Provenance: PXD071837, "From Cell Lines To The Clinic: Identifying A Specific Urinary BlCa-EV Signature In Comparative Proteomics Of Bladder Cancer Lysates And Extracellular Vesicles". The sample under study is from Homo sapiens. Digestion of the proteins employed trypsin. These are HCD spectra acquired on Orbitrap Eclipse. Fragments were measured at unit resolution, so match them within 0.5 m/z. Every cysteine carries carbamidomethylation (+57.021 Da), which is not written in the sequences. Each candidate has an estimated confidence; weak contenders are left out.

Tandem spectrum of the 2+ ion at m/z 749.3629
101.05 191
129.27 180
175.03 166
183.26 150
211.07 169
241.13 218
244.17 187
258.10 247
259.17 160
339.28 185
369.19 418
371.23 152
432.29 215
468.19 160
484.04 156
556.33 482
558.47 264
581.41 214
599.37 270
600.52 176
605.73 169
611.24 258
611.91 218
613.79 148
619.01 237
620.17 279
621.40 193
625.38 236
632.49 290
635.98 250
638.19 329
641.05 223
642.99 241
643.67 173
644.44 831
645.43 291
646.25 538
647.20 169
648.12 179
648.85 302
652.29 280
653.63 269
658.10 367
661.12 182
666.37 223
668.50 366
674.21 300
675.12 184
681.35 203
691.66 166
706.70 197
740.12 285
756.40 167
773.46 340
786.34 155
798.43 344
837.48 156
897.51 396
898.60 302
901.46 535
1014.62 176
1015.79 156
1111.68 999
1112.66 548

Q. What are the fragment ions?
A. y1 +R (175.03); y4 +SGL (432.29); y6 +PD (644.44); y7 +E (773.46); y8 +Q (901.46); y9 +L (1014.62); y10 +P (1111.68); y10++ (556.33); b4 (484.04); y7-NH3 (756.40); b2-H2O (241.13); b3-H2O (369.19); b7-NH3 (837.48); y6 isotope (645.43); y10 isotope (1112.66)

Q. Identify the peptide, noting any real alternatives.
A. EEQPLQEPDSGLR, 99%